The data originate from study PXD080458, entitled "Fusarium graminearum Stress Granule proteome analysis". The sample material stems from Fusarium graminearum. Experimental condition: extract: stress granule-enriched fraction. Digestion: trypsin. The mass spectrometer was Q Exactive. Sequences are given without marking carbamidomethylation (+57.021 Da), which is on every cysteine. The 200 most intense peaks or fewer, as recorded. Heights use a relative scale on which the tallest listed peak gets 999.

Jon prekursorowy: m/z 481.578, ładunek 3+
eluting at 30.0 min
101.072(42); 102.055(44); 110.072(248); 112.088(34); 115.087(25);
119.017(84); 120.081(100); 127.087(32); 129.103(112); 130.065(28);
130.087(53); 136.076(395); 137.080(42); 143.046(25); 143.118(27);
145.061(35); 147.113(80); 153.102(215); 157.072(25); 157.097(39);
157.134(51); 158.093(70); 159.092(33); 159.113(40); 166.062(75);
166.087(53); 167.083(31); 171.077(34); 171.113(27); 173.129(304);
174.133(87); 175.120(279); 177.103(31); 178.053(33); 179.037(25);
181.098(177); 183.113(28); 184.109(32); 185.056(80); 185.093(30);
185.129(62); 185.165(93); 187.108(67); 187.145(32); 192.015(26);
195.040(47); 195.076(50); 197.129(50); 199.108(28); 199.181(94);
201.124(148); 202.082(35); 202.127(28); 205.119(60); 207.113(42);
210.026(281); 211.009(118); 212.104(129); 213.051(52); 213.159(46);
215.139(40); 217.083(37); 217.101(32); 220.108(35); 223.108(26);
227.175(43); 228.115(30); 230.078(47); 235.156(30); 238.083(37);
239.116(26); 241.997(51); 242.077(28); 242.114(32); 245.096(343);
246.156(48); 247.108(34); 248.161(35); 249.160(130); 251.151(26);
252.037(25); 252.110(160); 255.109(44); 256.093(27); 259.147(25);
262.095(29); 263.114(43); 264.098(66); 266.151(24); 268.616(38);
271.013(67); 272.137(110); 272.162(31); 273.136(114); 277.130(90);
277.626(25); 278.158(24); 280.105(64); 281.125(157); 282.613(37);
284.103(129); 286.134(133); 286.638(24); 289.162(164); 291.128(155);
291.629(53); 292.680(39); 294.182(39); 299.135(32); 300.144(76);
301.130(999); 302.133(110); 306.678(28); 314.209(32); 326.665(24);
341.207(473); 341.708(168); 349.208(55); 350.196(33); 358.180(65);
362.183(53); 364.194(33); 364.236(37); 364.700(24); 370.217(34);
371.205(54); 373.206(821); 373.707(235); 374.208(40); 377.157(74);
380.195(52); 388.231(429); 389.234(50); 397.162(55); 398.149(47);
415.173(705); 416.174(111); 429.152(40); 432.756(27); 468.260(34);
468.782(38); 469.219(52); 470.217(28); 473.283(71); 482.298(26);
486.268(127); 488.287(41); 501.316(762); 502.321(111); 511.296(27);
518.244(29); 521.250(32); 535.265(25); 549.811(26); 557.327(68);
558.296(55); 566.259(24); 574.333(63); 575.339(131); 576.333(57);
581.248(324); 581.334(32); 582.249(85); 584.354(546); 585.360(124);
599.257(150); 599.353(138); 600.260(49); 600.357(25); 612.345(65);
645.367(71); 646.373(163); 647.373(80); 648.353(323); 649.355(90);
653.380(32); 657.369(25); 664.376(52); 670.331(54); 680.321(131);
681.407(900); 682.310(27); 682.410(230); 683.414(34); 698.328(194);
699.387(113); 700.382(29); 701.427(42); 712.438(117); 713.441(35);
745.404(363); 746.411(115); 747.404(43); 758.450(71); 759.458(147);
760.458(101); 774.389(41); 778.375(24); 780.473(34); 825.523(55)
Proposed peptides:
1. YHNPSVPM[Oxidation]IVNR (confident, 99%)
Chemical formula: C63H99N19O18S; Calculated mass: 1441.7136 Da; Bond coverage: 9 of 11; Order not fixed by the main ion series: Y1-H2, P4-S5
Peak labels: 110.072 = immonium H, 112.088 = immonium R-NH3, 136.076 = immonium Y, 137.080 = immonium Y 13C, 157.097 = internal-PS-CO, 158.093 = y(1)-NH3, 159.113 = internal-SV-CO, 167.083 = internal-PS-H2O, 175.120 = y(1), 184.109 = internal-NP-CO, 185.093 = internal-PS, 185.165 = internal-IV-CO, 187.108 = internal-SV, 197.129 = internal-VP, 212.104 = internal-NP, 213.159 = internal-IV, 217.101 = internal-PM[Oxidation]-CO, 245.096 = internal-PM[Oxidation], 252.110 = internal-HN, 272.137 = y(2)-NH3, 273.136 = a(2), 281.125 = internal-NPS-H2O, 289.162 = y(2), 291.128 = b(5)-H2O++, 291.629 = b(5)-H2O++ 13C, 299.135 = internal-NPS, 301.130 = b(2), 302.133 = b(2) 13C, 341.207 = y(6)-CH4SO++, 341.708 = y(6)-CH4SO++ 13C, 358.180 = internal-PM[Oxidation]I, 371.205 = y(3)-NH3, 373.206 = y(6)++, 373.707 = y(6)++ 13C, 374.208 = y(6)++ 13C2, 388.231 = y(3), 389.234 = y(3) 13C, 397.162 = b(3)-H2O, 398.149 = b(3)-NH3, 415.173 = b(3), 416.174 = b(3) 13C, 501.316 = y(4), 502.321 = y(4) 13C, 581.248 = b(5)-H2O, 582.249 = b(5)-H2O 13C, 584.354 = y(5)-CH4SO, 585.360 = y(5)-CH4SO 13C, 599.257 = b(5), 600.260 = b(5) 13C, 648.353 = y(5), 649.355 = y(5) 13C, 670.331 = a(6), 680.321 = b(6)-H2O, 681.407 = y(6)-CH4SO, 682.410 = y(6)-CH4SO 13C, 683.414 = y(6)-CH4SO 13C2, 698.328 = b(6), 745.404 = y(6), 746.411 = y(6) 13C, 780.473 = y(7)-CH4SO